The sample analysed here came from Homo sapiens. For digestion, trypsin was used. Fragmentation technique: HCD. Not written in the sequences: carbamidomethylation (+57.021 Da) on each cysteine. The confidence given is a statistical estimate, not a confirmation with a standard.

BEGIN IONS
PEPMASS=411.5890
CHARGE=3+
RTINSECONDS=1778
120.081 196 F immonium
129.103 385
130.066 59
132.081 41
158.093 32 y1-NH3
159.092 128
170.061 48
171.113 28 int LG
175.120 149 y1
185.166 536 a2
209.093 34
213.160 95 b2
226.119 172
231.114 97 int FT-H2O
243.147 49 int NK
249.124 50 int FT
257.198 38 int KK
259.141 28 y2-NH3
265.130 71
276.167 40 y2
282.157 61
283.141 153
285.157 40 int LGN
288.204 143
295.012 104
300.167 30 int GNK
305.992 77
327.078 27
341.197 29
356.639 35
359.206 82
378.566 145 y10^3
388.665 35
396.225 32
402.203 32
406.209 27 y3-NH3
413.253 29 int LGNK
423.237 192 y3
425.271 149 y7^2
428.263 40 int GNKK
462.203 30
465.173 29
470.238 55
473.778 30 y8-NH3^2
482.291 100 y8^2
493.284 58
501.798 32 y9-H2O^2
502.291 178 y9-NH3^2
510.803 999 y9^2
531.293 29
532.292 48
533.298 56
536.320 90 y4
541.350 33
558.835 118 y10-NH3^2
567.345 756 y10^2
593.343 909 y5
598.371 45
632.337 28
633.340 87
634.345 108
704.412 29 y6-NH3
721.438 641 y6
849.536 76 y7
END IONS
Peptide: VLGNKKGIFTR
Chance of being right: 0.99
PTMs: none; Calculated mass: 1231.7401 Da; Precursor error: +4.1 ppm; Backbone bonds with an ion: 10 of 10; From protein: Beta-glucuronidase (GUSB, P08236); Species: Homo sapiens; Measured neutral mass: 1231.745 Da; Residues whose order the peaks leave open: none